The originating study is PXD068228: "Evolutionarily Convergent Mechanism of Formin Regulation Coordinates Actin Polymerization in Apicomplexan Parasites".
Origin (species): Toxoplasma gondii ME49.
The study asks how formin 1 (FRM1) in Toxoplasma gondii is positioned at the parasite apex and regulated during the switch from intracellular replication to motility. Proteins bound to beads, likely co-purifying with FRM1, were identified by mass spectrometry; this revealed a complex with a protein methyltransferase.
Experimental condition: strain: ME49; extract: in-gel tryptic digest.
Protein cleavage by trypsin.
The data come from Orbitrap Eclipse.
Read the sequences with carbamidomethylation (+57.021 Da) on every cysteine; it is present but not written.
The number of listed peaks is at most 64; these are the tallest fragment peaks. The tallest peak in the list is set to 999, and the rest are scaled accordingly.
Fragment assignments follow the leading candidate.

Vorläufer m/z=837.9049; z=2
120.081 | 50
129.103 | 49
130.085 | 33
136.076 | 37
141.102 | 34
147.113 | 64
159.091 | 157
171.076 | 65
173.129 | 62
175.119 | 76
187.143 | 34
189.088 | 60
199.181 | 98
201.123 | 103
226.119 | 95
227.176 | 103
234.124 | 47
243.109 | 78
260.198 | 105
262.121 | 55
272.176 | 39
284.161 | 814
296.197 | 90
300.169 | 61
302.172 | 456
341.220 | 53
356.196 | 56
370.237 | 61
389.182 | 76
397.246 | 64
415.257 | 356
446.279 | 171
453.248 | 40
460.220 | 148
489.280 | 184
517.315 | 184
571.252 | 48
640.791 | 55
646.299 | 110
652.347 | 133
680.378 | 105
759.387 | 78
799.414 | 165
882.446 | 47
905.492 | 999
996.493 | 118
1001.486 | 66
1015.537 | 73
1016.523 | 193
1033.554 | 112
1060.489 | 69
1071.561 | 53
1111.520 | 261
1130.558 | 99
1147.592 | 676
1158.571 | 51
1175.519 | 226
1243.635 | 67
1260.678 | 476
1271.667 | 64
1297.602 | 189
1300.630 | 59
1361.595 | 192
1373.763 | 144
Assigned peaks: {"y1 +R": 175.119, "y4 +SVQ": 489.280, "y5 +Y": 652.347, "y6 +F": 799.414, "y8 +NM(+15.99)": 1060.489, "y9 +D": 1175.519, "y10 +W": 1361.595, "b2 +LS": 201.123, "y7-CH4SO": 882.446, "y8-CH4SO": 996.493, "y9-CH4SO": 1111.520, "y10-CH4SO": 1297.602, "b3-H2O": 296.197, "a2": 173.129, "Imm-F": 120.081, "Imm-Y": 136.076, "Imm-W": 159.091}
Best candidate: LSIWDNM(+15.99)FYSVQR, 99%
Theoretical neutral mass: 1673.7872 Da
Precursor error: +4.8 ppm
Intensity explained: 24%
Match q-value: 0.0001
From protein: 2-oxoisovalerate dehydrogenase subunit alpha (TGME49_239490, S8GG59)
Protein positions: 234-246
Protein's organism: Toxoplasma gondii
Neutral mass: 1673.795 Da